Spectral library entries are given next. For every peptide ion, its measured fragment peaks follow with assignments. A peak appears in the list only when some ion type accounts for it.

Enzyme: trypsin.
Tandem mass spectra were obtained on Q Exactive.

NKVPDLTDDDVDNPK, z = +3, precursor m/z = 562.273
129.1024	100	y1-H2O
130.0863	38	y1-NH3
147.1132	62	y1
226.1193	29	b2-NH3
226.1555	8	y2-H2O
243.1453	29	b2
244.1655	53	y2
312.1583	6	VPD internal
324.2021	8	b3-H2O
325.1888	9	b3-NH3
326.1711	6	PDL internal
341.1826	6	y3-NH3
342.2142	42	b3
346.0910	8	DDD internal
358.2089	22	y3
456.2142	6	y4-NH3
473.2361	33	y4
554.2961	18	b5
572.3074	29	y5
667.3782	18	b6
687.3342	33	y6
802.3573	38	y7
917.3872	46	y8
1018.4407	9	y9
ID confidence: 99%

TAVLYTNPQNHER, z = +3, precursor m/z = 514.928
110.0711	2	imm H
136.0761	24	imm Y
145.0972	32	a2
158.0923	2	y1-NH3
173.0922	28	b2
175.1191	13	y1
185.1650	8	VL-CO internal
212.1029	2	NP internal
213.1599	5	VL internal
216.0977	3	TN internal
226.1186	2	PQ internal
237.1228	3	YT-CO internal
244.1656	9	a3
247.1079	3	YT-H2O internal
249.1599	9	LY-CO internal
265.1183	3	YT internal
272.1602	8	b3
277.1548	4	LY internal
304.1614	3	y2
340.1624	1	NPQ internal
360.1926	2	LYT-H2O internal
378.2017	2	LYT internal
382.1796	3	y6-NH3²⁺
441.2200	4	y3
477.2228	1	PQNH internal
489.7256	3	y8-NH3²⁺
538.2374	3	y4-NH3
555.2646	10	y4
571.2557	2	y9-NH3²⁺
606.2619	2	PQNHE internal
665.3056	2	y5-H2O
666.2943	3	y5-NH3
683.3236	8	y5
763.3492	8	y6-NH3
780.3757	100	y6
877.3875	6	y7-NH3
894.4185	29	y7
977.4531	1	y8-H2O
995.4653	32	y8
1158.5311	14	y9
ID confidence: 99%